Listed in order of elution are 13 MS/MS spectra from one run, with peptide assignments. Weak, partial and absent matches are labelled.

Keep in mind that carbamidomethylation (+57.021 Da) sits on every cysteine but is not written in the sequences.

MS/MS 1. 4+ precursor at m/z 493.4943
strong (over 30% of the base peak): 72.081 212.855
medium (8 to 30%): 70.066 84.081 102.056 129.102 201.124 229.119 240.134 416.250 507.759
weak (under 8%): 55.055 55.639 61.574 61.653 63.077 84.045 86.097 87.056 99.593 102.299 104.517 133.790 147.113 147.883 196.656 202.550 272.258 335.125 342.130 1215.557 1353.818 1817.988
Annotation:
147.11: y1 +K
416.25: y4 +PAT
507.76: y9²⁺
229.12: b2 +VE
129.10: y1-H2O
201.12: a2
342.13: int. PED
70.07: immonium P
72.08: immonium V
84.05: immonium E-H2O
84.08: immonium K-NH3
87.06: immonium N
102.06: immonium E
Assignment: VEKVEENEPEDEKPATK
Posterior probability: 90%
Formula: C83H135N21O34; Monoisotopic mass: 1969.9480 Da; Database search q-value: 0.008; Precursor neutral mass: 1969.948 Da

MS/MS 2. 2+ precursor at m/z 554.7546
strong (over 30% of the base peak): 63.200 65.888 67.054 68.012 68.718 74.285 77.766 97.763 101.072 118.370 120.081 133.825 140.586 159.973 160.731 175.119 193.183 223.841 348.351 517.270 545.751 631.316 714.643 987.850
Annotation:
175.12: y1 +R
517.27: y4 +DQV
631.32: y5 +N
101.07: a1
545.75: prec-H2O²⁺
120.08: immonium F
Assignment: QDSFNDQVR
Posterior probability: 75%
Precursor neutral mass: 1107.495 Da

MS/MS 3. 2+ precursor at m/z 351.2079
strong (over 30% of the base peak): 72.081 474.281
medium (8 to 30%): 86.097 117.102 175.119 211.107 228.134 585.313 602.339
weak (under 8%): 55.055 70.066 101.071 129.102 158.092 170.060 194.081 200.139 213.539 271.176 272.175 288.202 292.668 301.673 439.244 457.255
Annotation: -
Assignment: no confident match
Precursor neutral mass: 700.401 Da

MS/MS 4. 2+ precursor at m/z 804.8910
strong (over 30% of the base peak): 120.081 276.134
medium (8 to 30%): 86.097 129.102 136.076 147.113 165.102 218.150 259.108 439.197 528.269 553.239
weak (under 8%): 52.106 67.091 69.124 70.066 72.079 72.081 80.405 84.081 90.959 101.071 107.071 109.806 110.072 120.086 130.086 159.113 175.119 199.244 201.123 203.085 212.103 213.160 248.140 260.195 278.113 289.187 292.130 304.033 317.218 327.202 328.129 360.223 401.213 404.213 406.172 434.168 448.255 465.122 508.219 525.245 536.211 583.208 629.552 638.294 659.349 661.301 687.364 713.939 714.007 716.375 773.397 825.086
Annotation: -
Assignment: unknown
Precursor neutral mass: 1607.767 Da

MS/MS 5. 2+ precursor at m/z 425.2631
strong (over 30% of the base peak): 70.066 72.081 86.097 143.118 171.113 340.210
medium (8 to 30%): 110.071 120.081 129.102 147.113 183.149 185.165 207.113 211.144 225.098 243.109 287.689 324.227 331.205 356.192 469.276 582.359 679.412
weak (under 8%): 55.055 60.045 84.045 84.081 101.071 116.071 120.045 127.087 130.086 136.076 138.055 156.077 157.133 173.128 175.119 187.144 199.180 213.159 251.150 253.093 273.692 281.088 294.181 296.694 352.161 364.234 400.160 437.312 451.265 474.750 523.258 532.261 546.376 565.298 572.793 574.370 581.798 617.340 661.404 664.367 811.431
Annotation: -
Assignment: unknown
Precursor neutral mass: 848.512 Da

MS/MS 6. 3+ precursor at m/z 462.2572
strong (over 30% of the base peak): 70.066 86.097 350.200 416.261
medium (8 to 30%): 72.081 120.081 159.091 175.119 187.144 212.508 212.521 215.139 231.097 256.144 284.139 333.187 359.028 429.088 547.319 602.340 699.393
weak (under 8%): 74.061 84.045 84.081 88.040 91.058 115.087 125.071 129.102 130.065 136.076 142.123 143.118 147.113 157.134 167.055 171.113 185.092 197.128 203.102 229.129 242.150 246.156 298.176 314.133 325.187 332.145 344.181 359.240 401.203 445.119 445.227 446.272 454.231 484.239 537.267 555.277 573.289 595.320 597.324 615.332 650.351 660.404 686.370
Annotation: -
Assignment: no reliable match
Precursor neutral mass: 1383.750 Da

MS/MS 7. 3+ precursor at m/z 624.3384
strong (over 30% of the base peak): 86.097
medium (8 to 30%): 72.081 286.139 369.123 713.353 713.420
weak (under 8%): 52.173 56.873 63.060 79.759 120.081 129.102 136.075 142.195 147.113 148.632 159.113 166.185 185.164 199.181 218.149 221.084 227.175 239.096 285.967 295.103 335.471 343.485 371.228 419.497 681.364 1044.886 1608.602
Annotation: -
Assignment: no confident match
Precursor neutral mass: 1869.993 Da

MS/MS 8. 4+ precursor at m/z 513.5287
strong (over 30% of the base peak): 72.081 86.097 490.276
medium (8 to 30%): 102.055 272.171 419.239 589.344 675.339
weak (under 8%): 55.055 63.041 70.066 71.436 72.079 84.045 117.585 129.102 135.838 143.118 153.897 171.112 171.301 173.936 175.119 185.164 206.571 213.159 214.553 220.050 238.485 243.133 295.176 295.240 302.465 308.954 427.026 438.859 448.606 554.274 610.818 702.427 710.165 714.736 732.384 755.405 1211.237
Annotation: -
Assignment: no confident match
Precursor neutral mass: 2050.086 Da

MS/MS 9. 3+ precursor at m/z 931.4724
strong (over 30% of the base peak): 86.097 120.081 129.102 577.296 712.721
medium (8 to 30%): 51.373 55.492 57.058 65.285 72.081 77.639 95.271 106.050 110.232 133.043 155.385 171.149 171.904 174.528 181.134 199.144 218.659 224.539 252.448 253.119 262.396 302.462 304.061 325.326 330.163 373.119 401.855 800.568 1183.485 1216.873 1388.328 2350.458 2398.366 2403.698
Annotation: -
Assignment: unknown
Precursor neutral mass: 2791.395 Da

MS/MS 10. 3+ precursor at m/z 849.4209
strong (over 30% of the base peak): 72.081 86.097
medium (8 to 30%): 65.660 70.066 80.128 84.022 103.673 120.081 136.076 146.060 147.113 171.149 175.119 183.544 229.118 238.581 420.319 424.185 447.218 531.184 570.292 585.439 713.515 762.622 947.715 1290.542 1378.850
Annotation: -
Assignment: not identified
Precursor neutral mass: 2545.241 Da

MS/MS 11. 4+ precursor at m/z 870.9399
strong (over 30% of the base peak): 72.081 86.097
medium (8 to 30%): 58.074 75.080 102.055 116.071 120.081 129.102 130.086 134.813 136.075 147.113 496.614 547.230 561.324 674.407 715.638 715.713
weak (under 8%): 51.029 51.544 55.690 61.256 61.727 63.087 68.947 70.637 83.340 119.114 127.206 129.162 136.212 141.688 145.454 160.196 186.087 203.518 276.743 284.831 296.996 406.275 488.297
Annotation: -
Assignment: no peptide assigned
Precursor neutral mass: 3479.730 Da

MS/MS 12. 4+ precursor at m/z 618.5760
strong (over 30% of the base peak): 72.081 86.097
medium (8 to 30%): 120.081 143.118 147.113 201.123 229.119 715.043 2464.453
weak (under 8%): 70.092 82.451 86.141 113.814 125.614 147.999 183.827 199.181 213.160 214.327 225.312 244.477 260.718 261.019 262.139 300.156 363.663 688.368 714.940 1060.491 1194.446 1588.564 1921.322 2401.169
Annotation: -
Assignment: no reliable match
Precursor neutral mass: 2470.275 Da

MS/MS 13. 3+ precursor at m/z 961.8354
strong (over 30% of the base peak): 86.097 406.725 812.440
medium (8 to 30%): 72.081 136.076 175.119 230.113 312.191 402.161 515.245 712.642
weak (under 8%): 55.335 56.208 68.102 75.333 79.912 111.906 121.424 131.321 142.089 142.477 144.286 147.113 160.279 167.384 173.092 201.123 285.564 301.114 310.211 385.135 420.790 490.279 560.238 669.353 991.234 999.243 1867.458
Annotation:
175.12: y1 +R
490.28: y4 +LAM
812.44: y7 +PPQ
406.73: y7²⁺
669.35: b8-H2O
173.09: int. TA
201.12: int. SI
230.11: int. TQ
301.11: int. QGD
402.16: int. TQGD
86.10: immonium L/I
Assignment: GSSIGTALTDALDELITQGDIPPQLAMR
Posterior probability: 60%
Precursor neutral mass: 2882.484 Da

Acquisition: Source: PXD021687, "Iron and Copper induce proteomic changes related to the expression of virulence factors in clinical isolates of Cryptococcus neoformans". The biological material was derived from Cryptococcus neoformans VNI. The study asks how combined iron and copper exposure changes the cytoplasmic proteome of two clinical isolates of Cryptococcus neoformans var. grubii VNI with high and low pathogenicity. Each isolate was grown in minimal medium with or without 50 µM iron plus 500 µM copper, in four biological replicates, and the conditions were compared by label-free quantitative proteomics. The sample: strain: clinical isolate 2807 (VNI); material: cytoplasmic protein extract of yeast cells; medium: minimal medium. Peptides were produced with trypsin as the protease. Analysis was carried out on Q Exactive HF.